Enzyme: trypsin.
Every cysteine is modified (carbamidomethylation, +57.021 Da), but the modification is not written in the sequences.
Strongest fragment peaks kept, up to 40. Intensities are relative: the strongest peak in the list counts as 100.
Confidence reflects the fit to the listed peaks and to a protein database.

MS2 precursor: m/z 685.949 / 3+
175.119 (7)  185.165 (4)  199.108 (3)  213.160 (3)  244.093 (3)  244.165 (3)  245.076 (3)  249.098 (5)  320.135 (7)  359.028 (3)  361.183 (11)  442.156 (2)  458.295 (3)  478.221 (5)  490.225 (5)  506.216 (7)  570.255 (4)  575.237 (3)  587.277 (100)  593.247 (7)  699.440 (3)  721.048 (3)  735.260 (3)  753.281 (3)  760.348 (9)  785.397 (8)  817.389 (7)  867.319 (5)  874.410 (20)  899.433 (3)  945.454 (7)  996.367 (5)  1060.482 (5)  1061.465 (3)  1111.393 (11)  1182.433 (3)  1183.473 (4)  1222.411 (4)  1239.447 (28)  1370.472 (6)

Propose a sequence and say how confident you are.
[-17.0265]-QHAWSCNEDAGMVPEGER [99%]

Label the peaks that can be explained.
175.119 y1+ | 244.093 int(NE) | 245.076 int(ED) | 249.098 b2+ | 320.135 b3+ | 361.183 y3+ | 478.221 a4+ | 490.225 y4+ | 506.216 b4+ | 570.255 y5-NH3+ | 575.237 b5-H2O+ | 587.277 y5+ | 593.247 b5+ | 735.260 b6-H2O+ | 753.281 b6+ | 817.389 y7+ | 867.319 b7+ | 874.410 y8+ | 945.454 y9+ | 996.367 b8+ | 1060.482 y10+ | 1111.393 b9+ | 1182.433 b10+ | 1222.411 b11-NH3+ | 1239.447 b11+ | 1370.472 b12+

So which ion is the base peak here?
That peak, m/z 587.277, is y5+: the last 5 residues (PEGER), charge 1+.